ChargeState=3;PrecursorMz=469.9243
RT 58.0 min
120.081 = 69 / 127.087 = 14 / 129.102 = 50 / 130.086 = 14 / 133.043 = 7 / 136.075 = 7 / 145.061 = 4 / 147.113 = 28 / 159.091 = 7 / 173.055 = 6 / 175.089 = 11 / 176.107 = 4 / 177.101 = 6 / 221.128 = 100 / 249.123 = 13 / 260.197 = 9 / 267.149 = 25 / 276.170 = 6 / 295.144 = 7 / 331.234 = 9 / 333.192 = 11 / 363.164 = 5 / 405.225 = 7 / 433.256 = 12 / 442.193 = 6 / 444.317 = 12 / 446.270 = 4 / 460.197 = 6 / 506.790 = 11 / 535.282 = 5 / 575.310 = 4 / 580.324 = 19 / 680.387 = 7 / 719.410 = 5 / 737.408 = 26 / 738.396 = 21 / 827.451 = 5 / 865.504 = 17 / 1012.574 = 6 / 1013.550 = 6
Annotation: {"F immonium": 120.081, "y1-H2O": 129.102, "y1-NH3": 130.086, "y1": 147.113, "W immonium": 159.091, "a2": 221.128, "b2": 249.123, "internal FF-CO": 267.149, "internal FK": 276.170, "internal FF": 295.144, "y2": 333.192, "internal GPHL": 405.225, "y7++": 433.256, "y8++": 506.790, "y9++": 580.324, "y5": 680.387, "y6": 737.408, "y7": 865.504, "y8": 1012.574}
Peptide call: TFFFKGPHLWK
Conf.: 0.99
Other possibilities: nothing close
Modifications: none
Formula: C73H98N16O13
Monoisotopic mass: 1406.7499 Da
Precursor error: +0.8 ppm
Intensity explained: 74%
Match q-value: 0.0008
Cleavage: one end was not made by the enzyme

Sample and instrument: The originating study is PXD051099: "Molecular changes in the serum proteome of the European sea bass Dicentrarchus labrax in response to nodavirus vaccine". Source organism: Dicentrarchus labrax. Experimental condition: material: blood serum. Proteins were subjected to digestion with trypsin. Mass spectrometer: Orbitrap Exploris 480.